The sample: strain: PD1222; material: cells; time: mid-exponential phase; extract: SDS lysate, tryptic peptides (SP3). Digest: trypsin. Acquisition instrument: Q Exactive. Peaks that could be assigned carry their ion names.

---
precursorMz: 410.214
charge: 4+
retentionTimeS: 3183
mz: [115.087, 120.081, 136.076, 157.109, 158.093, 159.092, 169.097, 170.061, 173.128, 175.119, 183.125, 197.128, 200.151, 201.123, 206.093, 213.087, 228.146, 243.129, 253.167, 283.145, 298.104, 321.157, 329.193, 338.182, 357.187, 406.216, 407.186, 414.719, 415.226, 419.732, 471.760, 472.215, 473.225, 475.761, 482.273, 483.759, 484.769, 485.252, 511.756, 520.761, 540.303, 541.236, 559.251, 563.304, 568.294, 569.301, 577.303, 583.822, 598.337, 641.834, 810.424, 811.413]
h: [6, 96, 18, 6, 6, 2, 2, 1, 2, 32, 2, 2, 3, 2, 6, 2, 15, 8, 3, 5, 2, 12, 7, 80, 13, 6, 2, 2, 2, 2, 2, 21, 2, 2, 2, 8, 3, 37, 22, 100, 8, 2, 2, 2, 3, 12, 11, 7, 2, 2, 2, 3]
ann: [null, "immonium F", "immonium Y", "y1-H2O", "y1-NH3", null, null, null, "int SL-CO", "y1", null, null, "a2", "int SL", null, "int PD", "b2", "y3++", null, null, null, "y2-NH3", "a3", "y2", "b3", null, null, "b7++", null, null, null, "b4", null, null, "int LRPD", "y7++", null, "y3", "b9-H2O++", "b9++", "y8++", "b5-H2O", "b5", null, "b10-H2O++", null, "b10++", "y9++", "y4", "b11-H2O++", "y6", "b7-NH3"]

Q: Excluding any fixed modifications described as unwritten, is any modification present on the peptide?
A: Negative.

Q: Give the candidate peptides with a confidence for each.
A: RAEDSLRPDLFYR, confident